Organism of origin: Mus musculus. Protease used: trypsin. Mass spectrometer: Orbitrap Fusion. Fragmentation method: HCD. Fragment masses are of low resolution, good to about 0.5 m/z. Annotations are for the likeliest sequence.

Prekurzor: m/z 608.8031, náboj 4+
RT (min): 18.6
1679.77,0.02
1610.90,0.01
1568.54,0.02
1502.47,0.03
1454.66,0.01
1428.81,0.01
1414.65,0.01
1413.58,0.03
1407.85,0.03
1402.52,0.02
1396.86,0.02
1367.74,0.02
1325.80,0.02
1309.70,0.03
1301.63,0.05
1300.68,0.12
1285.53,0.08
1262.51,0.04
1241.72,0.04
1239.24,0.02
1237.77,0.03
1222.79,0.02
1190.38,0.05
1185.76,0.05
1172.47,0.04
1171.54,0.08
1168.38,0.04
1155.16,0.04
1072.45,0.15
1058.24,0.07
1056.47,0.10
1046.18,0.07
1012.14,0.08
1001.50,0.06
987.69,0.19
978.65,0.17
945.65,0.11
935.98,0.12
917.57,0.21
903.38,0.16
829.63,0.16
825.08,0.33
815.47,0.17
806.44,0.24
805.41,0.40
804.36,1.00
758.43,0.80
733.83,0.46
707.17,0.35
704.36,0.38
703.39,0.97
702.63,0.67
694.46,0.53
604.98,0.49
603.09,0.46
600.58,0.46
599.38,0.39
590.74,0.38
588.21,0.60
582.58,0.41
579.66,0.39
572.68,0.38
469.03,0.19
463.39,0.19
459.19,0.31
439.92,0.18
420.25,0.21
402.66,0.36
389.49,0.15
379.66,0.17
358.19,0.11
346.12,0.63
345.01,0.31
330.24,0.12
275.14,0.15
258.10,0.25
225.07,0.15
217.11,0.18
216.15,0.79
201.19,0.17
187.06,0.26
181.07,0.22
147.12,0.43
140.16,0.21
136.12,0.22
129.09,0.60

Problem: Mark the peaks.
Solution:
y1 +K	147.12
y2 +Q	275.14
y3 +A	346.12
y4 +L	459.19
y5 +E	588.21
y6 +D	703.39
y7 +T	804.36
y7^2+	402.66
y15^3+	582.58
b2 +SQ	216.15
b3 +E	345.01
b10^2+	572.68
b11^3+ +N	420.25
b12^2+ +E	694.46
b12^3+	463.39
b17^2+	987.69
y1-H2O	129.09
y2-NH3	258.10
b9-NH3	1056.47
b17-H2O^2+	978.65
y13^2+ or b13^2+	758.43
y8 or b8	917.57
y6 iso1	704.36
y7 iso1	805.41

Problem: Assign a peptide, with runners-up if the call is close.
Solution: SQEVEDKTRANEQLTDELAQK 0.99

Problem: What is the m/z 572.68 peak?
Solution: m/z 572.68 = b10^2+; the first 10 residues (SQEVEDKTRA), charge 2+.

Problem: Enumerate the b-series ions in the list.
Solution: b2, b3, b10, b11, b12 and b17.

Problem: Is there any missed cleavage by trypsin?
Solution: It contains 2, located after K7 and R9.

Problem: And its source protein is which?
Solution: Kinesin heavy chain isoform 5C (Kif5c, P28738), residues 501 to 521 (not unique: other genes encoding it, 2).